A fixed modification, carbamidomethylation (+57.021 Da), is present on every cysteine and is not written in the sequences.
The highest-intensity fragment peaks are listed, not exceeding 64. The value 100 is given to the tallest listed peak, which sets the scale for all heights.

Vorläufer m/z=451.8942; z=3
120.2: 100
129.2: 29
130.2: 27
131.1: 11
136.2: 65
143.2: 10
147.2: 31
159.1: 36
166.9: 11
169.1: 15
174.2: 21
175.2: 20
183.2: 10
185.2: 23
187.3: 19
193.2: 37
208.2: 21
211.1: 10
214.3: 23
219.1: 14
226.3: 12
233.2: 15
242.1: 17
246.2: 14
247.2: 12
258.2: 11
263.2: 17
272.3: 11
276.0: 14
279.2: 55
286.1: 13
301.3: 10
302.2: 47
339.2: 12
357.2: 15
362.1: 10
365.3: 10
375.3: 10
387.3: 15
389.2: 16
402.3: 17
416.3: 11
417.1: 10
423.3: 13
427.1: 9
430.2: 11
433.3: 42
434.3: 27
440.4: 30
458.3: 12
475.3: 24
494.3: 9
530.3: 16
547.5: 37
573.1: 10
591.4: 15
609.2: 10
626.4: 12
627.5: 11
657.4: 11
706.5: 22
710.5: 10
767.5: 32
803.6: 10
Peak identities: y1 (147.2), y2 (246.2), y4 (547.5), y5 (710.5), y6 (767.5), b2 (242.1), b3 (357.2), b4 (458.3), y1-18 (129.2), a2 (214.3), imm. Y (136.2), imm. W (159.1)
Best candidate: KLDTEGYDWVK (0.99)
Modifications: none
Calculated mass: 1352.6612 Da
Error: -0.3 ppm
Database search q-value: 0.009
Source protein: ABC transporter, ATP-binding protein, Ycf16 family (DR_2107, Q9RSL7)
Location: 237-247
Organism: Deinococcus radiodurans
Observed mass: 1352.661 Da
Order not fixed by the main ion series: K1-L2, D8-W9

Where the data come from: Protease used: trypsin. Precursors were fragmented using HCD. Fragment m/z values are accurate only to about 0.5.